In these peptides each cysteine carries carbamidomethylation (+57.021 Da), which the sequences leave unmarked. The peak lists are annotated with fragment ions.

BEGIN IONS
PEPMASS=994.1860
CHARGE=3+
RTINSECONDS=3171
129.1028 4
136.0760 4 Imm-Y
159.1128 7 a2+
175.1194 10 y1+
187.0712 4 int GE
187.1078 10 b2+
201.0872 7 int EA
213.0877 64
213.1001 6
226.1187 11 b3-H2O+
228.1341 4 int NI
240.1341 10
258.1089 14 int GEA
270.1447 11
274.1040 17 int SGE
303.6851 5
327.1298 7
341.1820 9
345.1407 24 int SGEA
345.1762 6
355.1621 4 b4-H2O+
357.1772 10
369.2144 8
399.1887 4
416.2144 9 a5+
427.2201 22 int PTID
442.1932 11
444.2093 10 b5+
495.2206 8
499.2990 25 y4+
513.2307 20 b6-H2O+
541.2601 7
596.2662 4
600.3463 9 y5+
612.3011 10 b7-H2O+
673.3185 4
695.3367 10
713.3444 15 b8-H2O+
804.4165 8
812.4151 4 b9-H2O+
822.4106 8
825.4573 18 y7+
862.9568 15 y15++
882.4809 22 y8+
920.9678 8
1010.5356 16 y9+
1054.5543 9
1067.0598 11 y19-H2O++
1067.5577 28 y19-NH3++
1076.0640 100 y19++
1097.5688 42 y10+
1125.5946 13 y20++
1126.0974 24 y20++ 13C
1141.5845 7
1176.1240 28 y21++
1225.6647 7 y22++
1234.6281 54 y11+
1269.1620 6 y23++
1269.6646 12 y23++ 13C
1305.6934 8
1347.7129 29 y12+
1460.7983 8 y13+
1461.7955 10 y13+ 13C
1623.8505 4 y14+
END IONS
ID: VSGEASVTVPTIDTYLLHSQGPQTPNIR, 99%
PTMs: none
Chemical formula: C130H210N36O44
Theoretical neutral mass: 2979.5302 Da
Precursor error: +2.0 ppm
Matched intensity: 75%
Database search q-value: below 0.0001
From protein: Protein bicaudal D homolog 1 (BICD1, Q96G01)
Species: Homo sapiens
Neutral mass: 2979.536 Da
Residues whose order the peaks leave open: V1-S2, G3-A5, P10-D13, P22-Q23, P25-I27

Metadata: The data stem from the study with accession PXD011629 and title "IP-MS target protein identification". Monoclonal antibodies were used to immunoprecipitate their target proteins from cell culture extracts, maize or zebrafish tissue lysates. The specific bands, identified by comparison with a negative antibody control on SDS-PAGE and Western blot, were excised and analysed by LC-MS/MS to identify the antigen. Protein digestion was performed with trypsin. Dissociation method: HCD.